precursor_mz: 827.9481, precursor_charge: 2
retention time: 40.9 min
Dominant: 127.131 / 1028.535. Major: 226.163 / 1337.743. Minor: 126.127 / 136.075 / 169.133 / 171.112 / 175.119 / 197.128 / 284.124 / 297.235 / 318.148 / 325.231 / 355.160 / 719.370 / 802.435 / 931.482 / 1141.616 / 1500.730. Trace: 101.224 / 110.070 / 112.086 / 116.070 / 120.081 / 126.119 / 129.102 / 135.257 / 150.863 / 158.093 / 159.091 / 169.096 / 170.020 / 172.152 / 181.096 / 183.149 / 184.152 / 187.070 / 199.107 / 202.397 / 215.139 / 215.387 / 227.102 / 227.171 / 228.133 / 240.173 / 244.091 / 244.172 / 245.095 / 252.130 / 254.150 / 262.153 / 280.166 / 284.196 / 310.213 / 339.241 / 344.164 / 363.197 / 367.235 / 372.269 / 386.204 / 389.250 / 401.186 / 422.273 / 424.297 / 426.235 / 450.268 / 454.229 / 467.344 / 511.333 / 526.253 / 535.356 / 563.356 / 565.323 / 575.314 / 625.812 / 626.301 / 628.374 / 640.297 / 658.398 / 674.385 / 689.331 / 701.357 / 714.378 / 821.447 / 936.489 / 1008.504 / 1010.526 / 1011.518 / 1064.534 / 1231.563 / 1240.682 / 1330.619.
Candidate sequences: {"LGM[+15.9949]PVLPEGAVGELTR": "99%"}
Modified residues: oxidation on M3
Molecular formula: C72H123N19O23S
Calculated mass: 1653.8760 Da
Matched intensity: 42%
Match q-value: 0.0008
Source protein: Citramalate synthase (cimA, A0AA45L3J3)
Location: 261-276
Organism: Actinosynnema pretiosum
Measured neutral mass: 1653.882 Da
Residues the ladder does not order: L1-G2, G9-A10, G12-E13, L14-T15
Peak annotations: R-NH3 immonium = 112.086, y1-NH3 = 158.093, b2 = 171.112, y1 = 175.119, internal GAV = 228.133, b3-CH4SO = 254.150, internal PEG = 284.124, internal PVL = 310.213, b3 = 318.148, internal M[+15.9949]PV = 344.164, internal PEGA = 355.160, y3 = 389.250, internal GM[+15.9949]PV = 401.186, b5-CH4SO = 450.268, internal PEGAV = 454.229, b6-CH4SO = 563.356, y5 = 575.314, y6 = 674.385, y8 = 802.435, y9 = 931.482, y10-H2O = 1010.526, y10-NH3 = 1011.518, y10 = 1028.535, y11 = 1141.616, y12 = 1240.682, y13 = 1337.743

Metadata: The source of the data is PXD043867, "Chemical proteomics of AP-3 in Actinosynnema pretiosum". The specimen is from Actinosynnema pretiosum. Sample conditions: strain: ATCC 31280; material: mycelium cell lysate; genotype: wild type; extract: photoaffinity probe pull-down, streptavidin enrichment; tmt mix: dead-YNE control probe (126) and QG-YNE AP-3 probe (127). Digestion of the proteins employed trypsin. MS2 spectra: HCD, acquired on Orbitrap Fusion Lumos.